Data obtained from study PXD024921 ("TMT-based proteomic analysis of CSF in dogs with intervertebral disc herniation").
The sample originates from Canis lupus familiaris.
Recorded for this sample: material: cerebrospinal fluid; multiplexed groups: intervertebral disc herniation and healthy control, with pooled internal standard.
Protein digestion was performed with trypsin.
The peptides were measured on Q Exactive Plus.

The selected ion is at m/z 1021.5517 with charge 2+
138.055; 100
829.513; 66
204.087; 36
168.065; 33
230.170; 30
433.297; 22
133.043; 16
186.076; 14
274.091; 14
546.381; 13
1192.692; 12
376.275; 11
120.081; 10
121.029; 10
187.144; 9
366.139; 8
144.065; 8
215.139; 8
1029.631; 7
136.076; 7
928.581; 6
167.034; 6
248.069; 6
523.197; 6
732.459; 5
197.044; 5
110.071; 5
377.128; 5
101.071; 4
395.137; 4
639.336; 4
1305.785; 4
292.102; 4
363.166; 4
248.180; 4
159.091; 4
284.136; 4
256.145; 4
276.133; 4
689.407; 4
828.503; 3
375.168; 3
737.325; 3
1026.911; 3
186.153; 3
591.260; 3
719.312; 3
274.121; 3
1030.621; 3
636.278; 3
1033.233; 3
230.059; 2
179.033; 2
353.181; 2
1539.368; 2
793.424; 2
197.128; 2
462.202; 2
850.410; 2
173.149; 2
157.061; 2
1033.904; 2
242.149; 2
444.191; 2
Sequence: TLC[+57.0215]SFQIYTVPWLGK[+229.1629]
How sure: 0.99
Mods: carbamidomethylation on C3 and a TMT 6/10/11-plex tag on K15; Calculated mass: 2041.0910 Da; Mass error: -1.0 ppm; Protein: Cystatin domain-containing protein (A0A8C0P7S5); Position in protein: 279-293; Taxon: Canis lupus; Neutral mass: 2041.089 Da
Marked peaks:
- imm Q, 101.071
- imm F, 120.081
- imm C(cam), 133.043
- imm Y, 136.076
- imm W, 159.091
- a2, 187.144
- b2-H2O, 197.128
- b2, 215.139
- whole tag, 230.170
- int SFQ, 363.166
- b3, 375.168
- y1, 376.275
- int C[+57.0215]SF-H2O, 377.128
- int C[+57.0215]SF, 395.137
- y2, 433.297
- b4-H2O, 444.191
- b4, 462.202
- int C[+57.0215]SFQ, 523.197
- y3, 546.381
- b5-H2O, 591.260
- b6-H2O, 719.312
- y4, 732.459
- b6, 737.325
- y5, 829.513
- b7, 850.410
- y6, 928.581
- y7, 1029.631
- y8, 1192.692
- y9, 1305.785